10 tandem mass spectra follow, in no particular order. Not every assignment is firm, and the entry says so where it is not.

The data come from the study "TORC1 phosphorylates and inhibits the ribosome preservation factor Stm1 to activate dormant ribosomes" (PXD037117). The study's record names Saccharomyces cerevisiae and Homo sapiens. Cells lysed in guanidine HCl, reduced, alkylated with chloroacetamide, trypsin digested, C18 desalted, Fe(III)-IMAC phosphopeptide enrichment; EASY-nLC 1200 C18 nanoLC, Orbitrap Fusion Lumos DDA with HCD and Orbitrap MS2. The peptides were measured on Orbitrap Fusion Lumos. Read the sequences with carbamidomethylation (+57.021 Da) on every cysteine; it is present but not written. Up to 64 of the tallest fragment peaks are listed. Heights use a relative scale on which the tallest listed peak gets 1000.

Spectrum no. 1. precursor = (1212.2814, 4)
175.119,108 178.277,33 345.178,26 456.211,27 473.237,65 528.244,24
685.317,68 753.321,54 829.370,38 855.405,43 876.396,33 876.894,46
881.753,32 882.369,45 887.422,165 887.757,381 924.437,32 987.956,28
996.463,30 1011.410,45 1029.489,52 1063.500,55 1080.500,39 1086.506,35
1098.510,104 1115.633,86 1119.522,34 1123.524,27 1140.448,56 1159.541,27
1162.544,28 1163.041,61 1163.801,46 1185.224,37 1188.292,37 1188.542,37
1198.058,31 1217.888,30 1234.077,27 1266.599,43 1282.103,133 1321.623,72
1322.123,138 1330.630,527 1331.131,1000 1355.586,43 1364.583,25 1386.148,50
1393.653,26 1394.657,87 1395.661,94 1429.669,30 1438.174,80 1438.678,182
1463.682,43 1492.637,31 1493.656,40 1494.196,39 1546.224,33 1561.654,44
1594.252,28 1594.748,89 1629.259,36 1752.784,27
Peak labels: 175.119: y1 +R, 753.321: y7, 882.369: y8 +E, 1011.410: y9 +E, 1140.448: y10 +E, 1355.586: y12 +SK, 876.396: y16(2+), 1162.544: y21(2+), 1198.058: y22(2+) +A, 1282.103: y24(2+) +PA, 1330.630: y25(2+) +P, 887.422: y25(3+), 1394.657: y26(2+) +Q, 1438.174: y27(2+) +S, 1594.252: y30(2+) +PSQ, 345.178: b3 +TKD, 473.237: b4 +Q, 685.317: b6 +PD, 829.370: b8 +GS, 1029.489: b10 +SL, 1364.583: b13 +S[+79.9663]PA, 1492.637: b14 +Q, 1321.623: y25-H2O(2+), 1322.123: y25-NH3(2+), 1386.148: y26-NH3(2+), 1429.669: y27-NH3(2+), 456.211: b4-NH3, 1098.510: b11-H3PO4, 1266.599: b13-H3PO4, 1561.654: b15-H3PO4, 528.244: internal PSQSQ, 876.894: y16(2+) M+1, 887.757: y25(3+) M+1, 1163.041: y21(2+) M+1, 1331.131: y25(2+) M+1, 1438.678: y27(2+) M+1, 1493.656: b14 M+1, 1594.748: y30(2+) M+1
What it could be:
#1 TKDQPDGSSLS[+79.9663]PAQS[+79.9663]PSQSQPPAASSLREPGLESKEEESAMSSDR, very likely
Bonds covered: 21 of 44

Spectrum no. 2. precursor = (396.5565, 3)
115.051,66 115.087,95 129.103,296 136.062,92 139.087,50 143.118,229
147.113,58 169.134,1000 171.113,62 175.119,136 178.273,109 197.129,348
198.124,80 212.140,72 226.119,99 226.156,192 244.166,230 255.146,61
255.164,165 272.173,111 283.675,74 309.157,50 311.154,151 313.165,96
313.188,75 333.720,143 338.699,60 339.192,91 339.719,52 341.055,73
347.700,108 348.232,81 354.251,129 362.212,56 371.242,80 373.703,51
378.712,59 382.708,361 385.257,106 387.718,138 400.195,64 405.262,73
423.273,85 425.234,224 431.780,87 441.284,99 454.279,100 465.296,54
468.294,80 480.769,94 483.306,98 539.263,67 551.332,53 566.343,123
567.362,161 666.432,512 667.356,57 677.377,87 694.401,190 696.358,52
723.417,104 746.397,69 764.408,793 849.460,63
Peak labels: 147.113: y1 +K, 244.166: y2 +P, 539.263: y4 +KS[+79.9663], 667.356: y5 +K, 764.408: y6 +P, 382.708: y6(2+), 480.769: y8(2+) +PV, 115.051: b2 +GG, 129.103: y1-H2O, 226.156: y2-H2O, 313.188: y3-H3PO4, 441.284: y4-H3PO4, 666.432: y6-H3PO4, 746.397: y6-H2O, 333.720: y6-H3PO4(2+), 373.703: y6-H2O(2+), 431.780: y8-H3PO4(2+), 354.251: internal PKK
What it could be:
#1 GGLPVPKKS[+79.9663]PK, near certain
Bonds covered: 7 of 10

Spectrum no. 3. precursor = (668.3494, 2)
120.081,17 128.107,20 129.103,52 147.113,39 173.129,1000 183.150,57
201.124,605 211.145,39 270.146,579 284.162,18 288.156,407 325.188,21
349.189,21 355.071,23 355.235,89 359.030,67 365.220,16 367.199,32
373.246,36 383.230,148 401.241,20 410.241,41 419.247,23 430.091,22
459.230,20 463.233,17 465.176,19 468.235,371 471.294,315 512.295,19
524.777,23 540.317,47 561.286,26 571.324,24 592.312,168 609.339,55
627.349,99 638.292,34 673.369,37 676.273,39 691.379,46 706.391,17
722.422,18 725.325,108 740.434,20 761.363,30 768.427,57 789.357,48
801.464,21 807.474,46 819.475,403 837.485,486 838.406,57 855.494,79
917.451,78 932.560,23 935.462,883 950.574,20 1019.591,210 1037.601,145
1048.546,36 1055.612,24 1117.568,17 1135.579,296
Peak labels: 147.113: y1 +K, 471.294: y4 +PNI, 638.292: y5 +S[+79.9663], 725.325: y6 +S, 838.406: y7 +L, 935.462: y8 +P, 468.235: y8(2+), 1048.546: y9 +L, 524.777: y9(2+), 1135.579: y10 +S, 201.124: b2 +TV, 288.156: b3 +S, 401.241: b4 +L, 129.103: y1-H2O, 540.317: y5-H3PO4, 627.349: y6-H3PO4, 740.434: y7-H3PO4, 837.485: y8-H3PO4, 917.451: y8-H2O, 419.247: y8-H3PO4(2+), 459.230: y8-H2O(2+), 950.574: y9-H3PO4, 1037.601: y10-H3PO4, 1117.568: y10-H2O, 270.146: b3-H2O, 383.230: b4-H2O, 173.129: a2, 373.246: a4, 183.150: internal LP-CO, 211.145: internal LP, 325.188: internal PNI, 465.176: internal PLSS[+79.9663], 676.273: internal PLSS[+79.9663]PN
What it could be:
#1 TVSLPLSS[+79.9663]PNIK, near certain
Bonds covered: 8 of 11

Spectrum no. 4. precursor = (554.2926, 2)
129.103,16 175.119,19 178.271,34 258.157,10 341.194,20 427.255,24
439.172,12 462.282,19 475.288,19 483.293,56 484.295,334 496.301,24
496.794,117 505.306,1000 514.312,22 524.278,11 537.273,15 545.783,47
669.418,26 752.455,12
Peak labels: nothing assigned
What it could be: no confident match

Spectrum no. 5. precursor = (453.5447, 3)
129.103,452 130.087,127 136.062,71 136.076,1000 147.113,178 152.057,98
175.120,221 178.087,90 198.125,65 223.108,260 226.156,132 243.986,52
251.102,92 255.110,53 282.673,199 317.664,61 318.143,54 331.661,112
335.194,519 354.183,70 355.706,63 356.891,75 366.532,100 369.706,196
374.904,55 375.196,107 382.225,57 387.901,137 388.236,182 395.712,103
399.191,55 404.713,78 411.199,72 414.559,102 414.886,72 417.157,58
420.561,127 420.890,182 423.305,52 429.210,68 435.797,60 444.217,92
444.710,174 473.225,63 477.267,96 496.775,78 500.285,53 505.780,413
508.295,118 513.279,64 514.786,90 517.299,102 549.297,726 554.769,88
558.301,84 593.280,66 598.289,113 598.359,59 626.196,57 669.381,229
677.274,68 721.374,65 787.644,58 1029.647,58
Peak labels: 175.120: y1 +R, 669.381: y6, 335.194: y6(2+), 554.769: y10(2+), 598.289: y11(2+) +S, 399.191: y11(3+), 251.102: b2 +YS, 369.706: y7-H3PO4(2+), 477.267: y9-H3PO4(2+), 505.780: y10-H3PO4(2+), 549.297: y11-H3PO4(2+), 223.108: a2, 420.890: p-H3PO4(3+), 136.076: Y immonium
What it could be:
#1 YSGSKS[+79.9663]PGPSRR, very likely
Bonds covered: 4 of 11

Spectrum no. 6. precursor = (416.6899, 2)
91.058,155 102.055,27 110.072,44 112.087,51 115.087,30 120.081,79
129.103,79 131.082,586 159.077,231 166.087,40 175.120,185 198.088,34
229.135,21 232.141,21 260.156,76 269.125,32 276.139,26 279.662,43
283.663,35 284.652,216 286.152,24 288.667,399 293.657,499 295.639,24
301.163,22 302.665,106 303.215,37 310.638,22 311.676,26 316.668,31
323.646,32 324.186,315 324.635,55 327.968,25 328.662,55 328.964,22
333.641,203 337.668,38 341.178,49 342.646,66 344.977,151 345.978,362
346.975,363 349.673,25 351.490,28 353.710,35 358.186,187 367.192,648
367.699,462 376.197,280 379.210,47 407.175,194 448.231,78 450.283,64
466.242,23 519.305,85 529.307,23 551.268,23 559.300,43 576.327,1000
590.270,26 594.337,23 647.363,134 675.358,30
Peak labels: 175.120: y1 +R, 303.215: y2 +K, 450.283: y3 +F, 159.077: b2 +SA, 519.305: y4-H3PO4, 260.156: y4-H3PO4(2+), 576.327: y5-H3PO4, 288.667: y5-H3PO4(2+), 647.363: y6-H3PO4, 324.186: y6-H3PO4(2+), 198.088: b3-H2O, 131.082: a2, 367.699: p-H3PO4(2+), 112.087: R-NH3 immonium, 120.081: F immonium
What it could be:
#1 SAGS[+79.9663]FKR, near certain
Bonds covered: 4 of 6

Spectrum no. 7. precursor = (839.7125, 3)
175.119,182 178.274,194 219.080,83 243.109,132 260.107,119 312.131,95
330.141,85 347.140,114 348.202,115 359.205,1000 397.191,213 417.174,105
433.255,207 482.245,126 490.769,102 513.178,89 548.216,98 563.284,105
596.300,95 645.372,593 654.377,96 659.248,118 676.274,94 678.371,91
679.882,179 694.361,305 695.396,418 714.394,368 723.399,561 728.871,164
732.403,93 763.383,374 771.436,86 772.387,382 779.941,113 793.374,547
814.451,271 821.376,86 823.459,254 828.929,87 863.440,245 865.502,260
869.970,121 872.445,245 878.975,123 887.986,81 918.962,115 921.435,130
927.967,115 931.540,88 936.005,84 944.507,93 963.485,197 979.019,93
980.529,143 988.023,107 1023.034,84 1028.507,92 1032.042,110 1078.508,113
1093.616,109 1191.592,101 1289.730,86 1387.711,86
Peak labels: 175.119: y1 +R, 359.205: y3 +PS, 793.374: y6 +PRT[+79.9663], 397.191: y6(2+), 963.485: y8 +AV, 482.245: y8(2+), 1078.508: y9 +D, 1191.592: y10 +L, 596.300: y10(2+), 1387.711: y12 +PV, 694.361: y12(2+), 821.376: y14(2+) +SS[+79.9663], 921.435: y16(2+) +SI, 260.107: b3 +AGM, 347.140: b4 +S, 548.216: b6 +SN, 676.274: b7 +Q, 695.396: y6-H3PO4, 348.202: y6-H3PO4(2+), 865.502: y8-H3PO4, 433.255: y8-H3PO4(2+), 980.529: y9-H3PO4, 490.769: y9-H3PO4(2+), 1093.616: y10-H3PO4, 1289.730: y12-H3PO4, 645.372: y12-H3PO4(2+), 728.871: y13-H3PO4(2+), 772.387: y14-H3PO4(2+), 828.929: y15-H3PO4(2+), 872.445: y16-H3PO4(2+), 659.248: b7-NH3, 219.080: internal MS, 243.109: internal NQ, 312.131: internal SNQ-H2O, 330.141: internal SNQ, 417.174: internal SSNQ
What it could be:
#1 AGMSSNQSISS[+79.9663]PVLDAVPRT[+79.9663]PSR, very likely
Bonds covered: 12 of 22

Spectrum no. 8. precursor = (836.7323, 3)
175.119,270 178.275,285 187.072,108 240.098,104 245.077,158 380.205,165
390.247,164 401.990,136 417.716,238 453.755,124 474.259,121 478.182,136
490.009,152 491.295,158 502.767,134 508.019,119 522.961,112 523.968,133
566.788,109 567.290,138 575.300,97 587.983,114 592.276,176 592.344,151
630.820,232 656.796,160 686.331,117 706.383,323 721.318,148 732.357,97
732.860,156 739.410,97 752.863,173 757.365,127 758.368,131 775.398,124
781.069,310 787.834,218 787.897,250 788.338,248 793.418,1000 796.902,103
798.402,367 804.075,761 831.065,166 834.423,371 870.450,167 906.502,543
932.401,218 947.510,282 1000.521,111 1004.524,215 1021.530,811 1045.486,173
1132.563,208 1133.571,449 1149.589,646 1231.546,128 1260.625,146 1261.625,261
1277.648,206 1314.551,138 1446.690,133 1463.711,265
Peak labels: 175.119: y1 +R, 390.247: y3 +SK, 491.295: y4 +T, 592.344: y5 +T, 706.383: y6 +N, 793.418: y7 +S, 906.502: y8 +L, 453.755: y8(2+), 1021.530: y9 +D, 1149.589: y10 +Q, 575.300: y10(2+), 1277.648: y11 +Q, 1463.711: y13 +GE, 732.357: y13(2+), 781.069: y22(3+), 478.182: b4, 932.401: b9, 1045.486: b10 +L, 1231.546: b12 +GE, 1132.563: y10-NH3, 566.788: y10-NH3(2+), 1260.625: y11-NH3, 630.820: y11-NH3(2+), 1446.690: y13-NH3, 380.205: b4-H3PO4, 834.423: b9-H3PO4, 417.716: b9-H3PO4(2+), 947.510: b10-H3PO4, 1004.524: b11-H3PO4, 502.767: b11-H3PO4(2+), 1133.571: b12-H3PO4, 567.290: b12-H3PO4(2+), 1261.625: b13-H3PO4, 752.863: b15-H3PO4(2+), 804.075: p-H3PO4(3+), 831.065: p-NH3(3+), 187.072: internal GE, 732.860: y13(2+) M+1
What it could be:
#1 S[+79.9663]PGRPTQGALGEQQDLSNTTSKR, near certain
Bonds covered: 14 of 22

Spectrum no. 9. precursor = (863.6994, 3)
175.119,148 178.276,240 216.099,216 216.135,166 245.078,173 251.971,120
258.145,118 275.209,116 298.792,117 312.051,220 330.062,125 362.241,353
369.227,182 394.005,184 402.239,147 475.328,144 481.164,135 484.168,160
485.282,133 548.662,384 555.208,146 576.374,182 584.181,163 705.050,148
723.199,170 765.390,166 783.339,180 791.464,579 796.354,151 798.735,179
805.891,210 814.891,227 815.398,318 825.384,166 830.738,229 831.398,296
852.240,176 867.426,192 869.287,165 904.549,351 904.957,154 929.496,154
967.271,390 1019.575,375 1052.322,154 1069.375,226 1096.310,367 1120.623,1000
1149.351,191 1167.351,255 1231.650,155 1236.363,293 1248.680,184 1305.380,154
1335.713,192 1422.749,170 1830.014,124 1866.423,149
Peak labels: 275.209: y2 +KK, 362.241: y3 +S, 475.328: y4 +I, 576.374: y5 +T, 791.464: y7 +SQ, 904.549: y8 +L, 1019.575: y9 +D, 1120.623: y10 +T, 1248.680: y11 +Q, 1335.713: y12 +S, 1422.749: y13 +S, 723.199: b6, 852.240: b7 +E, 967.271: b8 +D, 1096.310: b9 +E, 548.662: b9(2+), 1167.351: b10 +A, 584.181: b10(2+), 1231.650: y11-NH3, 869.287: b8-H3PO4, 1069.375: b10-H3PO4, 1149.351: b10-H2O, 1236.363: b11-H2O, 216.099: internal SQ, 216.135: internal SK, 245.078: internal ED
What it could be:
#1 DS[+79.9663]HSSEEDEASSQTDLSQTISKK, toss-up
#2 DSHS[+79.9663]SEEDEASSQTDLSQTISKK, toss-up
#3 DSHSS[+79.9663]EEDEASSQTDLSQTISKK, long shot
The peaks do not settle the modification site.

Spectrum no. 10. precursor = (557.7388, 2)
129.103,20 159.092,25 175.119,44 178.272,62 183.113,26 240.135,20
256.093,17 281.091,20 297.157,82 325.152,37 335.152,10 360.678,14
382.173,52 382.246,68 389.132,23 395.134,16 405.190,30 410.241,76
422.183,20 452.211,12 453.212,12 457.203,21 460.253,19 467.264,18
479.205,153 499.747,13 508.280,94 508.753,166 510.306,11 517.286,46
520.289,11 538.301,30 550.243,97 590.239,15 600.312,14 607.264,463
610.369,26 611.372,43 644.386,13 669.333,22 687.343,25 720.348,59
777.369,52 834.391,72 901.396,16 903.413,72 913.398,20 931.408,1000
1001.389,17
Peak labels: 175.119: y1 +R, 335.152: y2 +C, 422.183: y3 +S, 479.205: y4 +G, 550.243: y5 +A, 607.264: y6 +G, 720.348: y7 +L, 360.678: y7(2+), 777.369: y8 +G, 834.391: y9 +G, 1001.389: y10 +S[+79.9663], 281.091: b2 +LS[+79.9663], 395.134: b4 +GG, 590.239: y6-NH3, 903.413: y10-H3PO4, 452.211: y10-H3PO4(2+), 183.113: b2-H3PO4, 240.135: b3-H3PO4, 297.157: b4-H3PO4, 410.241: b5-H3PO4, 467.264: b6-H3PO4, 538.301: b7-H3PO4, 508.753: p-H3PO4(2+)
What it could be:
#1 LS[+79.9663]GGLGAGSCR, near certain
Bonds covered: 10 of 10